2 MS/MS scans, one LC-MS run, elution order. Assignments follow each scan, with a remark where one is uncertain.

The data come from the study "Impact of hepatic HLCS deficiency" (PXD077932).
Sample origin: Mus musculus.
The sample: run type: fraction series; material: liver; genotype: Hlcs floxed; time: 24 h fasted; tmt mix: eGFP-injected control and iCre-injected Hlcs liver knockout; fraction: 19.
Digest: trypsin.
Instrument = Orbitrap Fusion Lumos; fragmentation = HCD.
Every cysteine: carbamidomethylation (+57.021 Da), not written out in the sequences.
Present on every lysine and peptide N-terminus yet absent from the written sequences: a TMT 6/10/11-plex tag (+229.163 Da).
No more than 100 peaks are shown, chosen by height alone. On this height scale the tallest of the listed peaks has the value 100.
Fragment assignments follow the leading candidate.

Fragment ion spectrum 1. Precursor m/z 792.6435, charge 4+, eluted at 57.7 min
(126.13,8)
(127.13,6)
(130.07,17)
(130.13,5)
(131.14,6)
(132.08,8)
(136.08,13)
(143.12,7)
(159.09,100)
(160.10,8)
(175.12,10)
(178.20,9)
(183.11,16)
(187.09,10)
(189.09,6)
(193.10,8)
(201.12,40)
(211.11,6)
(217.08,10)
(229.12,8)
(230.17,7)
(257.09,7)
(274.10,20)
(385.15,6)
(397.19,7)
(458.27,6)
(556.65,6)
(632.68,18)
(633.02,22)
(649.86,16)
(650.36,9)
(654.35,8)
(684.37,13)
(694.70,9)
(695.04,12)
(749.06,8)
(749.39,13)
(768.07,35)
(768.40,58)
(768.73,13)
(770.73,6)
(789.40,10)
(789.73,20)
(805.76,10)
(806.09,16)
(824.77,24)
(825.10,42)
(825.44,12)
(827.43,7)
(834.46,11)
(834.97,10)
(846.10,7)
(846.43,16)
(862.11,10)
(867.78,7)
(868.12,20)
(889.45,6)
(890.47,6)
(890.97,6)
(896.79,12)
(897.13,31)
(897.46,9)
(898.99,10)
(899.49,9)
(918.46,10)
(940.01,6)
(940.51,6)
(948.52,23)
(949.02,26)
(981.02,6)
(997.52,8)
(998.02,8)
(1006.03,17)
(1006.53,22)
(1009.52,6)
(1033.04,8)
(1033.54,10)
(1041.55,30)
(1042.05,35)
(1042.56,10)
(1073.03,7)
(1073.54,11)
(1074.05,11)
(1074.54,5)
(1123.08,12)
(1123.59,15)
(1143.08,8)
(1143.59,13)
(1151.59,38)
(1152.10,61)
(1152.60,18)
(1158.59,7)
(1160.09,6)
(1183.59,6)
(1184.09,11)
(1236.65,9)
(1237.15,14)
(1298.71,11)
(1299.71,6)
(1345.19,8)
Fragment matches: no assignments
Best candidate: unknown

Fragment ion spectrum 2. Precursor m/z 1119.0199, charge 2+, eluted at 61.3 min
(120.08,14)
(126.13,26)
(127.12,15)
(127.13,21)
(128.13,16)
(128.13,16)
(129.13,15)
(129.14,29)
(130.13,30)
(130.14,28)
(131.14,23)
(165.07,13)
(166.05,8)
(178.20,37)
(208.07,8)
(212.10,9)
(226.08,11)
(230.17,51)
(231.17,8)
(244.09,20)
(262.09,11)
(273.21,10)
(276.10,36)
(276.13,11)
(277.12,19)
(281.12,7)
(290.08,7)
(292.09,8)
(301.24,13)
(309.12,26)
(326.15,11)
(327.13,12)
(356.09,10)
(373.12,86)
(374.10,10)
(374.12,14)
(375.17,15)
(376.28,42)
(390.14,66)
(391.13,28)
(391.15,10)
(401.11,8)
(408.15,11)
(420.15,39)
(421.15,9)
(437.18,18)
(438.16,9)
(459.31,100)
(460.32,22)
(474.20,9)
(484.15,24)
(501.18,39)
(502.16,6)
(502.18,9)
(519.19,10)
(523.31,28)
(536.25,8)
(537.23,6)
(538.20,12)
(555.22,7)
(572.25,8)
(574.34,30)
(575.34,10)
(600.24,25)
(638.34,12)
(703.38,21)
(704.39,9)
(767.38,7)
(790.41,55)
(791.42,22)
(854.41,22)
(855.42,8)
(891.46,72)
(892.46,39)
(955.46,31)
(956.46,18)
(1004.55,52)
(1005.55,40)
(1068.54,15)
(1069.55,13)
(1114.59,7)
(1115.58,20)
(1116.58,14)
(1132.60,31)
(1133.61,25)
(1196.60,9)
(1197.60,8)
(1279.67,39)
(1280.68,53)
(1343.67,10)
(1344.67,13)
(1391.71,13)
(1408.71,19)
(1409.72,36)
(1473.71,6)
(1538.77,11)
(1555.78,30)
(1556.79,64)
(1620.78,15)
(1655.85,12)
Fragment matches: no assignments
Best candidate: unassigned